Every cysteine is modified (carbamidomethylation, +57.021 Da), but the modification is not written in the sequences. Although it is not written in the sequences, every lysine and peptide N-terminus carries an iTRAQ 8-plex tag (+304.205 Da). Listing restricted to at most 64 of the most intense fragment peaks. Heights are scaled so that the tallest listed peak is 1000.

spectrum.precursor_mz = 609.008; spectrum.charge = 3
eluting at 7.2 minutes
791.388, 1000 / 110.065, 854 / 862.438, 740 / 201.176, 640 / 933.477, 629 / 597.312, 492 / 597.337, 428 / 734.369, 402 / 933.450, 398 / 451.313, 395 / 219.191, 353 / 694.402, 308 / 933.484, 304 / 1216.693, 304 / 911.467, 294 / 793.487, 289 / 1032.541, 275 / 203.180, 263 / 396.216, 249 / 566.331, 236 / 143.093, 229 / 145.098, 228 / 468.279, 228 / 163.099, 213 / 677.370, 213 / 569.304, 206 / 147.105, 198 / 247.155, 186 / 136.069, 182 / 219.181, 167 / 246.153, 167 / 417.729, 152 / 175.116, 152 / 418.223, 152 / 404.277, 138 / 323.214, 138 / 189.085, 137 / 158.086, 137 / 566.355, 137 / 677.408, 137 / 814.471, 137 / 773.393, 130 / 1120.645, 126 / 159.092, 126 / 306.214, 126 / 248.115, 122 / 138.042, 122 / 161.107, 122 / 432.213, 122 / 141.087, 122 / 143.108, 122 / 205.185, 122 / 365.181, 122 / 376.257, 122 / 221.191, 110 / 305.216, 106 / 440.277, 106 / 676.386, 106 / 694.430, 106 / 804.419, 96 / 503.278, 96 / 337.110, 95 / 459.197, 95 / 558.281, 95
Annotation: 451.313: y(1), 566.355: y(2), 694.402: y(3), 793.487: y(4), 468.279: b(1), 597.312: b(2), 734.369: b(3), 791.388: b(4), 862.438: b(5), 933.477: b(6), 1032.541: b(7), 676.386: y(3)-H2O, 677.370: y(3)-NH3, 773.393: b(4)-H2O, 440.277: a(1)
Sequence: YEHGAAVVQDK
Confidence: 99%
PTMs: only the fixed ones
Molecular formula: C67[13C]14H129N21[15N]2O24
Monoisotopic mass: 1823.9991 Da
Intensity explained: 36%
Cleavages seen: 10 of 10
Residues whose order the peaks leave open: none

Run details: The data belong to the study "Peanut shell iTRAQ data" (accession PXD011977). organism=Arachis hypogaea. Sample details: run type: fraction series; material: shell; extract: high-pH reversed-phase peptide fraction; itraq channels: mixed treatment conditions. Peptides were produced with trypsin as the protease. Which instrument? TripleTOF 5600.